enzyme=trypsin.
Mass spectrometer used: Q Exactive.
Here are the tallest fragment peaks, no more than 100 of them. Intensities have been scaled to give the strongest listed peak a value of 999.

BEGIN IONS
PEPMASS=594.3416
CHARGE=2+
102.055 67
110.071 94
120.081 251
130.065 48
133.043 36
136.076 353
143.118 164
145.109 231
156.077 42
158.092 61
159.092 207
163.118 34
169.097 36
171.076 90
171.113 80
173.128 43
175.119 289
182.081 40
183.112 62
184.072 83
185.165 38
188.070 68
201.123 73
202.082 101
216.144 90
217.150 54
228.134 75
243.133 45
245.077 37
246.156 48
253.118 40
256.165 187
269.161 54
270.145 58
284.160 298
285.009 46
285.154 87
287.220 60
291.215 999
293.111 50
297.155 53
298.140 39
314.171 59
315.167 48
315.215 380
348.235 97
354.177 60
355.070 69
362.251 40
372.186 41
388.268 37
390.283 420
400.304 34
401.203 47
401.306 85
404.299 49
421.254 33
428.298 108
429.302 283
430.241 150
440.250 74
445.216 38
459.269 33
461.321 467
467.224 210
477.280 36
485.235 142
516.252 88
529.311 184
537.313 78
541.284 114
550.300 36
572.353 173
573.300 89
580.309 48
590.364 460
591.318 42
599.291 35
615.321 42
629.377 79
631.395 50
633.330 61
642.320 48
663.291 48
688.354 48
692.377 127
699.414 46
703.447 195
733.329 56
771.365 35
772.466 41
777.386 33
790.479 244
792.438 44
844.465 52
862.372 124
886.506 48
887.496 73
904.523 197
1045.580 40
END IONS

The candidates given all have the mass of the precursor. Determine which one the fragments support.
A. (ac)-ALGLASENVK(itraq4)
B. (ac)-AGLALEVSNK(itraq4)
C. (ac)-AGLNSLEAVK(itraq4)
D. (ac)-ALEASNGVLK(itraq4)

Candidate C. Matched ions (b and y): 4 for A, 4 for B, 10 for C and 2 for D.

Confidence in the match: confident
Peak identities:
Imm-E 102.055
int(GL-CO) 143.118
intact tag 145.109
b2 171.076
int(GL) 171.113
int(SL-CO) 173.128
int(SL-H2O) 183.112
int(NS-H2O) 184.072
int(SL) 201.123
int(NS) 202.082
int(LN) 228.134
int(LE) 243.133
a3 256.165
b3 284.160
int(GLN) 285.154
y1 291.215
int(LNS-H2O) 297.155
int(LEA) 314.171
int(LNS) 315.167
int(GLNS) 372.186
y2 390.283
int(SLEA) 401.203
y3 461.321
b5-H2O 467.224
b5 485.235
y4-H2O 572.353
b6-H2O 580.309
y4 590.364
y5 703.447
y6-H2O 772.466
y6 790.479
y7-H2O 886.506
y7-NH3 887.496
y7 904.523